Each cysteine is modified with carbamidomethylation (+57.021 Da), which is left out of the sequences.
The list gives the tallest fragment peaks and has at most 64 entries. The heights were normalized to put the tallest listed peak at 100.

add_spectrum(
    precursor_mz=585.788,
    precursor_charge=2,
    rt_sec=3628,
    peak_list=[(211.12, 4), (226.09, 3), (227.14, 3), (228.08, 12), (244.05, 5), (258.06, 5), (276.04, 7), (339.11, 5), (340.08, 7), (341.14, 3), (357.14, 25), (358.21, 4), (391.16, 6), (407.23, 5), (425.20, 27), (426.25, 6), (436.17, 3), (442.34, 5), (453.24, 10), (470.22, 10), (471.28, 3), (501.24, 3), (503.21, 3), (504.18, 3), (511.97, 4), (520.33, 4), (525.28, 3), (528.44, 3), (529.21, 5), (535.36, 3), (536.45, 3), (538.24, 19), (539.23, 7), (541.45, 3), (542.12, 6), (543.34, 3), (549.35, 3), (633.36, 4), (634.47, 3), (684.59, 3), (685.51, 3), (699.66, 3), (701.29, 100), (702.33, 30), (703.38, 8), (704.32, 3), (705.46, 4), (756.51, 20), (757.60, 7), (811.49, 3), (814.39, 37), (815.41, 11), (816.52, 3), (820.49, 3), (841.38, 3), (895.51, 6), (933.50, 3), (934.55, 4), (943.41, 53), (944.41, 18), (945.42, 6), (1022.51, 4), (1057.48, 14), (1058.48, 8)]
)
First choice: INEIYFDEK (very high, 99%)
Monoisotopic mass: 1169.5605 Da
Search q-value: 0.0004
Protein: Membrane protein P80 (mhp363, Q600U1)
Location: 303-311
Order not shown by the fragments: E8-K9
Matched peaks: 276.04 is y(2) +EK; 391.16 is y(3) +D; 538.24 is y(4) +F; 701.29 is y(5) +Y; 814.39 is y(6) +I; 943.41 is y(7) +E; 1057.48 is y(8) +N; 529.21 is y(8)^2; 228.08 is b(2) +IN; 357.14 is b(3) +E; 470.22 is b(4) +I; 633.36 is b(5) +Y; 895.51 is b(7) +FD; 211.12 is b(2)-17; 339.11 is b(3)-18; 340.08 is b(3)-17; 453.24 is b(4)-17; 358.21 is b(3) isotope; 471.28 is b(4) isotope; 539.23 is y(4) isotope; 702.33 is y(5) isotope; 815.41 is y(6) isotope; 944.41 is y(7) isotope; 1058.48 is y(8) isotope

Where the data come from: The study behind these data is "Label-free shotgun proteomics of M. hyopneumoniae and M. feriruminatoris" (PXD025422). Organisms in this study: Mesomycoplasma hyopneumoniae 232 and Mycoplasma feriruminatoris. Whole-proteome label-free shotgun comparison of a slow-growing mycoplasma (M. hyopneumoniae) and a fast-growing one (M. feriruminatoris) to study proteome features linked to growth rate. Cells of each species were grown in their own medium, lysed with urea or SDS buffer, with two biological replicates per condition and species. Sample conditions: strain: 232; material: cells; medium: Hayflick medium without glucose with 0.5% sodium pyruvate; time: 48 h growth. Enzymatic digestion was performed using trypsin. The peptide ions were fragmented by CID; the mass spectrometer was LTQ Orbitrap Velos. Expect fragment mass errors of up to 0.5 m/z.